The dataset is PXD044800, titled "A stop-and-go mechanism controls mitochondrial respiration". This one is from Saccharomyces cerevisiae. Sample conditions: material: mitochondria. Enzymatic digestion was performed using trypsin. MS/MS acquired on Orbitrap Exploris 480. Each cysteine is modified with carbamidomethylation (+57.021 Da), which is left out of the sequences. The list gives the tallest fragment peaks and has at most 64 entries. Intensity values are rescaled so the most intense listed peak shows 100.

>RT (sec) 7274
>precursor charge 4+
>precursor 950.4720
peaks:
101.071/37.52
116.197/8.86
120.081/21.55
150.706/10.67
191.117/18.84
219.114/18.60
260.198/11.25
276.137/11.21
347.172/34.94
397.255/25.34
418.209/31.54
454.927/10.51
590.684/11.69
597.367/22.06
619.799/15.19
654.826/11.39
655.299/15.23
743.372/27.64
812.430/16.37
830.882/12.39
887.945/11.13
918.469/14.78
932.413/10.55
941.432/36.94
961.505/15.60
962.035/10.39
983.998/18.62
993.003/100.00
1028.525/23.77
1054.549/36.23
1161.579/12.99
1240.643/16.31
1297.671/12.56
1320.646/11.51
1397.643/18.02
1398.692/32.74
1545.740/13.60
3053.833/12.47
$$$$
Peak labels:
101.071 imm. Q
120.081 imm. F
191.117 a2
219.114 b2
260.198 y2
276.137 internal FQ
347.172 b3
397.255 y3
418.209 b4
597.367 y5
812.430 b8
887.945 y17++
983.998 y19-H2O++
993.003 y19++
1028.525 y20++
1054.549 y9
1240.643 y11
1297.671 y12
1545.740 y14
Likeliest peptide: AFQAPPSISNFPQGTEAAPLGTAM(ox)TGSVDENVSIHLK [90%]
Mods: oxidation on M24
Precursor mass error: +0.5 ppm
Matched intensity: 62%
Source protein: 2-oxoglutarate dehydrogenase, mitochondrial (KGD1, P20967)
Residues: 88-124
Neutral mass: 3797.859 Da